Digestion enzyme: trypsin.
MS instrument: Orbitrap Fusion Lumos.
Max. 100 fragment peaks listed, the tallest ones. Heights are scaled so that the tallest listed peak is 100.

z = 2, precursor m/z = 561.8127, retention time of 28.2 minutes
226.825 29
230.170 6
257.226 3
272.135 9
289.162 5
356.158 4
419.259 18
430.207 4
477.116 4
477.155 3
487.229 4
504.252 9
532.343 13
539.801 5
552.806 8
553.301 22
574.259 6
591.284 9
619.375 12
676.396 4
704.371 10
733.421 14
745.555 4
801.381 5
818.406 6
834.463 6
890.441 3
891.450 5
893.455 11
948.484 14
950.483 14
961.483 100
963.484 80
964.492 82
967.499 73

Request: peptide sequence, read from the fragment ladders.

Precursor neutral mass is 1121.611 Da (m/z 561.8127, charge state 2+).

y-ion series, C-terminus onward, starting at 19.018 (water plus a proton):
y2 289.162: +270.144 = perhaps N + R (order unknown)
y(n) 504.252: +215.090 = perhaps N + T, or Q + S (order unknown)
y(n) 591.284: +87.032 = S
y(n) 704.371: +113.087 = L/I
Intact peptide (MH+) less the final y ion: 418.25 = N with the terminal +304.21

Stepping through the b ions from the N-terminus, beginning from a proton (1.007):
b1 419.259: +418.252 = N with the terminal +304.21
b2 532.343: +113.084 = L/I
b3 619.375: +87.032 = S
b4 676.396: +57.021 = G
b5 733.421: +57.025 = G
b6 834.463: +101.042 = T
Gap from the last b ion to MH+ - H2O: 270.14 = perhaps N + R (order unknown)

Reading, N- to C-terminus: [TMTpro]-NLSGGT[270.144] (unresolved stretches are given as masses). Each L may be isoleucine.

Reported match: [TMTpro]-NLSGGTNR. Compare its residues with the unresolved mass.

NR weighs 270.144, for the gap of 270.144.
Calculated mass 1121.611 Da; observed 1121.611 Da.

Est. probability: 0.99
Marked peaks: {"y2-NH3": 272.135, "y2": 289.162, "b1": 419.259, "y4-NH3": 430.207, "y5-NH3": 487.229, "y5": 504.252, "b2": 532.343, "parent-H2O²⁺": 552.806, "parent-NH3²⁺": 553.301, "y6-NH3": 574.259, "y6": 591.284, "b3": 619.375, "b4": 676.396, "y7": 704.371, "b5": 733.421, "b6": 834.463}